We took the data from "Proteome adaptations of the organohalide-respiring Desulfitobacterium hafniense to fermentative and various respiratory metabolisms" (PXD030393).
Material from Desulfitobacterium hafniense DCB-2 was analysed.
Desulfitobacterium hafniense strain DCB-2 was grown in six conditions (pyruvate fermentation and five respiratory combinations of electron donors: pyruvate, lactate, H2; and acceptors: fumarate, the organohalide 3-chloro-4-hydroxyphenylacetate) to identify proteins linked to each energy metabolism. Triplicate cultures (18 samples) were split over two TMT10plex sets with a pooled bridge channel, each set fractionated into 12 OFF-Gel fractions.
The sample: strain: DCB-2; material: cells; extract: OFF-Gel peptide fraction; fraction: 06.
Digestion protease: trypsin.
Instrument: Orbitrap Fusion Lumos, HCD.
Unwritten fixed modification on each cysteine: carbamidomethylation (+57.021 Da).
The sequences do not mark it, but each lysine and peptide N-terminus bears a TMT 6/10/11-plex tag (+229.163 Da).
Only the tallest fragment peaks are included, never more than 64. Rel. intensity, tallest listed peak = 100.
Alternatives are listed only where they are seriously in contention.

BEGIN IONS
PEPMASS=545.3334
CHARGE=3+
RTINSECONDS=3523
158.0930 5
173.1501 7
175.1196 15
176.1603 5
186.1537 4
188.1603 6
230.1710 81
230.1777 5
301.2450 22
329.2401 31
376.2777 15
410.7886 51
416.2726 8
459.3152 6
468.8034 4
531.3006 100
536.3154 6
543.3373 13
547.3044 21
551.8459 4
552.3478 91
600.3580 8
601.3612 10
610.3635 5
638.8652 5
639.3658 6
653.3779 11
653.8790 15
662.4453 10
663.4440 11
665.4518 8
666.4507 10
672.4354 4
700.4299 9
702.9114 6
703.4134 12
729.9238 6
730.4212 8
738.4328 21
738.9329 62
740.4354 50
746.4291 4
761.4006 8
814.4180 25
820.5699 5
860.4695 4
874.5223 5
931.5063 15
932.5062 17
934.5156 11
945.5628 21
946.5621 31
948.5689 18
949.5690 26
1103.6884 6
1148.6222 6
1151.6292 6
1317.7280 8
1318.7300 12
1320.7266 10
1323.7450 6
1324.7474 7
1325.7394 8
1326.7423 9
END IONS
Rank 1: VSDPADSKK (prob. 0.90)
Calculated mass: 1632.9655 Da; Precursor mass error: +7.9 ppm; Bonds covered: 5 of 8; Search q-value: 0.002; Specificity: one end was not made by the enzyme; Order not shown by the fragments: P4-D6, S7-K8
Peaks accounted for: b3 = 531.3006 | y6++ = 552.3478 | tag ion = 230.1710 | y3++ = 410.7886 | b1 = 329.2401 | b6 = 814.4180 | a1 = 301.2450 | y1 = 376.2777 | y8++ isotope = 653.8790 | y6-H2O++ = 543.3373 | y8++ = 653.3779 | b2 = 416.2726 | y6 = 1103.6884 | y3 = 820.5699